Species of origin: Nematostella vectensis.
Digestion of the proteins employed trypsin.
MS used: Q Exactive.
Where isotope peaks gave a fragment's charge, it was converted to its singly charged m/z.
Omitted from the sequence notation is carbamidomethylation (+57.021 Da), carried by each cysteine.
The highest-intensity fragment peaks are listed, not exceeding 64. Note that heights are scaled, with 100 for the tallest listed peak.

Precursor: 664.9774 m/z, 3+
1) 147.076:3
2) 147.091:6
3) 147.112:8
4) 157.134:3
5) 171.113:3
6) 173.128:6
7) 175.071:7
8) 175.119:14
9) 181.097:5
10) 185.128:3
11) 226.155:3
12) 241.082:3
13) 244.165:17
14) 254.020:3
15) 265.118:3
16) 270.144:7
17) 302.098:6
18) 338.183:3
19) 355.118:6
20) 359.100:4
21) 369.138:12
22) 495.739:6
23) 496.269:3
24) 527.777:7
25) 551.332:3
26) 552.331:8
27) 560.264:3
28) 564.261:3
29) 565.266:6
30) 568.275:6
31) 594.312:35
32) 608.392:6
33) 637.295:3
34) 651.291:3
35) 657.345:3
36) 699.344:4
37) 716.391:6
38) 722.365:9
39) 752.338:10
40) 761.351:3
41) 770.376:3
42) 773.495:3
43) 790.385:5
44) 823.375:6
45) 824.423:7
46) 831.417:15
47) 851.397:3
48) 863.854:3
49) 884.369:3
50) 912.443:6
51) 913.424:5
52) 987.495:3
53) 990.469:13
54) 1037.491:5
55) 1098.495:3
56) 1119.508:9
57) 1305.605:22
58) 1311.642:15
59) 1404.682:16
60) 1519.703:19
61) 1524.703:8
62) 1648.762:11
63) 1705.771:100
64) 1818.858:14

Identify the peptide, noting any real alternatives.
SSIGEDVSVEHMQPNAHR
Conf.: confident, 99%

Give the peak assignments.
175.12 y(1) | 594.31 y(5) | 722.37 y(6) | 990.47 y(8) | 495.74 y(8)++ | 1119.51 y(9) | 560.26 y(9)++ | 1305.61 y(11) | 1404.68 y(12) | 1519.70 y(13) | 1648.76 y(14) | 1705.77 y(15) | 1818.86 y(16) | 175.07 b(2) | 270.14 b(3)-H2O | 147.08 a(2) | 171.11 int. IG | 302.10 int. GED